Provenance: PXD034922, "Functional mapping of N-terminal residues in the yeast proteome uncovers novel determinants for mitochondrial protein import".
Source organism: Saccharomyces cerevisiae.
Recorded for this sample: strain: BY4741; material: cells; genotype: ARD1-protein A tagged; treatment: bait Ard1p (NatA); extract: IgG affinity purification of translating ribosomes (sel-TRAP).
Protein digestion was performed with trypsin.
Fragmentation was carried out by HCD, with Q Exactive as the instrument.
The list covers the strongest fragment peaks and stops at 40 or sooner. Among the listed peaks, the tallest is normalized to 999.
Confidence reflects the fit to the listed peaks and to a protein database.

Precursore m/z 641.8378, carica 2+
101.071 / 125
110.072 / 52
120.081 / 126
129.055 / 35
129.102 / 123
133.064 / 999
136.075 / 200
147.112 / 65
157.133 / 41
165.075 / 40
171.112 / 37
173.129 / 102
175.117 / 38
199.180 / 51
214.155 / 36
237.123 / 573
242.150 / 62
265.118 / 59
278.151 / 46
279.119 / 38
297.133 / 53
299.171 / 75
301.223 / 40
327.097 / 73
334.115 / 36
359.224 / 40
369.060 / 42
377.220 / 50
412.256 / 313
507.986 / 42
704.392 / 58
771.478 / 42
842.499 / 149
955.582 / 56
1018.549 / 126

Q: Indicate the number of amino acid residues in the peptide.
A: 11 residues long.

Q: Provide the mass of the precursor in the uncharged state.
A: It comes to 1281.661 Da, via (m/z − 1.00728) × 2.

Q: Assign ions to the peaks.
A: 129.102 y1-H2O; 136.075 imm Y; 147.112 y1; 237.123 a2; 265.118 b2; 278.151 y2; 377.220 y3; 704.392 y6; 1018.549 y9

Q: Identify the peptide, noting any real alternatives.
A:
  TYSNLVDIVMK (prob. 0.99)

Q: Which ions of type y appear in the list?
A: y1, y2, y3, y6 and y9.

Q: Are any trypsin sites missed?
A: None.

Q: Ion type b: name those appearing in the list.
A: b2.

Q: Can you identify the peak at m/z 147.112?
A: m/z 147.112 represents y1, namely the last residue (K), charge 1+.